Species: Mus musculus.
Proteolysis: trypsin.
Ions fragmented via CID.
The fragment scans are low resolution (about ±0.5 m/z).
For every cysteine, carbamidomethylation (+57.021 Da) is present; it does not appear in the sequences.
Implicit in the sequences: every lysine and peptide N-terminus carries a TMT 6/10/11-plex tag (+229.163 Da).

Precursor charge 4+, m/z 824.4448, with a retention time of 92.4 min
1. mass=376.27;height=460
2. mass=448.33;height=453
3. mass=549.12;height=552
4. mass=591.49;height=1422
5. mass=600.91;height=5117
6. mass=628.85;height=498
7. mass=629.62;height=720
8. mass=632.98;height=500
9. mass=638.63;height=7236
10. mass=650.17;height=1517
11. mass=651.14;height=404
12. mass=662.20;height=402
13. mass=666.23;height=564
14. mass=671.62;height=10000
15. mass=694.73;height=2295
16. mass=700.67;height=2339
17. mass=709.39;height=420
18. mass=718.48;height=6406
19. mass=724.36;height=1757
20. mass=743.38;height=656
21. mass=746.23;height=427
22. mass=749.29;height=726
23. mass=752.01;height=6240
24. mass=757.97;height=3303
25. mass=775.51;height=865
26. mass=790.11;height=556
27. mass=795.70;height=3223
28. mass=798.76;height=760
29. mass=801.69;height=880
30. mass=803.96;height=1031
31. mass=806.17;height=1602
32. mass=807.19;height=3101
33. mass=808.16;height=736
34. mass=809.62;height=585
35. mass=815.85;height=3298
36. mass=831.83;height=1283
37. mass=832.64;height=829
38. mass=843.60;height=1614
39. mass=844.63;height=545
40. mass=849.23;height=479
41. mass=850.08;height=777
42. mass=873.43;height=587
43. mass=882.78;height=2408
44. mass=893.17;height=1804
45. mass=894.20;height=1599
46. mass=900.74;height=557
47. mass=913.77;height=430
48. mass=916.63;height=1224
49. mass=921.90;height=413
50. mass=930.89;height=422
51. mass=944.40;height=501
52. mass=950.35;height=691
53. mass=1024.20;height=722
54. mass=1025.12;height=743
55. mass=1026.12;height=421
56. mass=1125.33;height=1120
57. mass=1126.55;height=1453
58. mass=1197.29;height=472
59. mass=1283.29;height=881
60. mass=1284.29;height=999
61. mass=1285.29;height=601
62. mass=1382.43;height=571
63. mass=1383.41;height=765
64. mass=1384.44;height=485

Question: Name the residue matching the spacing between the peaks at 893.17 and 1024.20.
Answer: Gap 131.03: methionine (M), residue mass 131.04.

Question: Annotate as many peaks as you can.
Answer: [(549.12, "y4"), (650.17, "y5 +T"), (749.29, "y6 +V"), (806.17, "y7 +G"), (893.17, "y8 +S"), (1024.20, "y9 +M"), (1125.33, "y10 +T"), (1283.29, "y12 +SA"), (1382.43, "y13 +V"), (718.48, "b9++"), (831.83, "b11++ +LN"), (638.63, "b13+++ +HL"), (671.62, "b14+++ +V"), (757.97, "b17+++ +SAT"), (700.67, "b15+++ or b2"), (801.69, "b18+++ or b3"), (651.14, "y5 isotope")]

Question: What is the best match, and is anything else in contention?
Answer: KLTTPTYGDLNHLVSATMSGVTTCLR
Assignment confidence: 99%
Other possibilities: none close

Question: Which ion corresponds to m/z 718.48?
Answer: Peak m/z 718.48 -> b9++: the first 9 residues (KLTTPTYGD), charge 2+.

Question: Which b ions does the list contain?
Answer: b9, b11, b13, b14 and b17.

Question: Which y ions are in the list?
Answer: y4, y5, y6, y7, y8, y9, y10, y12 and y13.